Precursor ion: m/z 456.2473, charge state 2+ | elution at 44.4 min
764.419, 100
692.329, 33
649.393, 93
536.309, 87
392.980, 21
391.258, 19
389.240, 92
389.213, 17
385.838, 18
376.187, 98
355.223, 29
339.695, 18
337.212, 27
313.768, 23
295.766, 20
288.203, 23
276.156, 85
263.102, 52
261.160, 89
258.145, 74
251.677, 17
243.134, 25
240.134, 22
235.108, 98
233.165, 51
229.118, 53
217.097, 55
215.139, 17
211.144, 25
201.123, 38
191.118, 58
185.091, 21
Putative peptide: FDLFLEK
Conf.: 99%
Mods: none
Formula: C45H66N8O12
Mass error: +0.0 ppm
Backbone bonds with an ion: 5 of 6
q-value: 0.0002
Protein: Ribosomal RNA small subunit methyltransferase E (CT2005, Q8KAZ3)
Location: 92-98
Species: Chlorobaculum tepidum
Measured neutral mass: 910.480 Da
Peak assignments:
ion	m/z
y2	276.156
y3	389.240
y4	536.309
y5	649.393
y6	764.419
b2	263.102
b3	376.187
y2-H2O	258.145
a2	235.108
internal-DL-CO	201.123
internal-LE-CO	215.139
internal-DL	229.118
internal-LF-CO	233.165
internal-LE	243.134
internal-LF	261.160

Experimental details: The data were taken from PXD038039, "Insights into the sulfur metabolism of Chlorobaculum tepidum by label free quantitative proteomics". Biological source: Chlorobaculum tepidum TLS. Recorded for this sample: material: extracellular sulfur globules; time: 40 hours post incubation. Digested with trypsin. Fragmentation technique: HCD.